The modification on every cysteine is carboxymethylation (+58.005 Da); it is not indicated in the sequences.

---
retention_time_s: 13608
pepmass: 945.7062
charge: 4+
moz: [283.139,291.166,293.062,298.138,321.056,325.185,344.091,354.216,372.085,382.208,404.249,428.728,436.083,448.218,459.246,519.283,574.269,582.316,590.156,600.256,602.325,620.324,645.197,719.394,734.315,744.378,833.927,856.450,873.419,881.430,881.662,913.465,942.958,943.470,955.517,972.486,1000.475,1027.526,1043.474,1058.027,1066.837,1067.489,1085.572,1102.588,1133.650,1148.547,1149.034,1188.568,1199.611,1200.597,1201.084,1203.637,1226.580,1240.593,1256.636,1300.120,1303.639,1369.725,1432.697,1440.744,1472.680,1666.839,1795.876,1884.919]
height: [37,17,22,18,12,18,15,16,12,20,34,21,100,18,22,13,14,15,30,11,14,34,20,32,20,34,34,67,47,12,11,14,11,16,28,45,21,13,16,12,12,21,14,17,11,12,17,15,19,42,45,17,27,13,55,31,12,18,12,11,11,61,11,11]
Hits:
1. SLGPQVAEGENVFGVCHIFASFNDTFVHVTDLSGK 90%
Modified residues: only the fixed ones
Monoisotopic mass: 3778.7937 Da
Precursor mass error: +0.5 ppm
Intensity explained: 35%
Specificity: one end was not made by the enzyme
Order taken from the database: S1-V6, A7-V12, G14-V15, C16-I18, F19-F22, N23-D24, S33-K35
Peak labels:
int. GPQ: 283.139
y(3): 291.166
int. PQV: 325.185
int. GPQV: 382.208
y(4): 404.249
y(8)^2: 428.728
y(5): 519.283
b(6): 582.316
y(11)^2: 602.325
y(6): 620.324
y(7): 719.394
y(8): 856.450
y(17)^2: 942.958
y(9): 955.517
y(29)^3: 1066.837
y(10)-NH3: 1085.572
y(10): 1102.588
y(20)^2: 1148.547
y(11): 1203.637
y(22)^2: 1226.580
y(23)^2: 1300.120
y(13): 1432.697
y(17): 1884.919

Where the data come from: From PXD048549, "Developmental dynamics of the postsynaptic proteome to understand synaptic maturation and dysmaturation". Organisms in this study: Callithrix jacchus and Mus musculus. Experimental condition: health: normal; time: adult; extract: postsynaptic density fraction. The peptides result from digestion with trypsin. The measurements used Q Exactive HF-X as the mass spectrometer and HCD for fragmentation.